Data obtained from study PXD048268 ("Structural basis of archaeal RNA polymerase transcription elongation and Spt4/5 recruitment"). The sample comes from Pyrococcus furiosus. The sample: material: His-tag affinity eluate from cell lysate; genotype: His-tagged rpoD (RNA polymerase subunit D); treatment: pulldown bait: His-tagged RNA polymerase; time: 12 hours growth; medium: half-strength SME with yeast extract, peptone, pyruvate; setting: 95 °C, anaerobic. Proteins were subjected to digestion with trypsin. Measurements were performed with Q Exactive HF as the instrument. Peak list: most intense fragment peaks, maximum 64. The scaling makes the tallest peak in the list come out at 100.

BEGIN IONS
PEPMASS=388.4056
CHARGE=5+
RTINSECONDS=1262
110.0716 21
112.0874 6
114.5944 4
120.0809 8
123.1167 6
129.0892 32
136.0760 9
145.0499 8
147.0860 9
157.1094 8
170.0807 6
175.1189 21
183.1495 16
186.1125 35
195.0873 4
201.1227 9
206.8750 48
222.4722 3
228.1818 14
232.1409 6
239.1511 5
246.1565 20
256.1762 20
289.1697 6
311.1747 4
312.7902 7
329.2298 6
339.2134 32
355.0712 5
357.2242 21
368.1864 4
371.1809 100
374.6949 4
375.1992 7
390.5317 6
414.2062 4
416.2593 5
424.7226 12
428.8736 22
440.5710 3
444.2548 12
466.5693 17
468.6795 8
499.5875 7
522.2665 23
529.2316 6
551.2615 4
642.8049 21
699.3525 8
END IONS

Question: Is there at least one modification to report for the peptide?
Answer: No modification to report.

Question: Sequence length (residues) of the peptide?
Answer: Peptide length = 16 residues.

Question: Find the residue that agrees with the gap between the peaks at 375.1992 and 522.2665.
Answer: Gap 147.0673: phenylalanine (F), residue mass 147.0684.

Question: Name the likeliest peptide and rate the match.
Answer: RVTSPLDREQPHFEAR 99%

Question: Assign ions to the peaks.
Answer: imm. H 110.0716, imm. R-NH3 112.0874, b_2-NH3++ 120.0809, y_1-H2O+ 157.1094, y_1+ 175.1189, VT internal 201.1227, a_2+ 228.1818, b_2-NH3+ 239.1511, y_2+ 246.1565, b_2+ 256.1762, a_3+ 329.2298, b_3-H2O+ 339.2134, b_3+ 357.2242, y_3+ 375.1992, y_9+++ 390.5317, REQ internal 414.2062, a_4+ 416.2593, y_10+++ 428.8736, b_4+ 444.2548, y_11+++ 466.5693, y_4+ 522.2665, y_10++ 642.8049, y_11++ 699.3525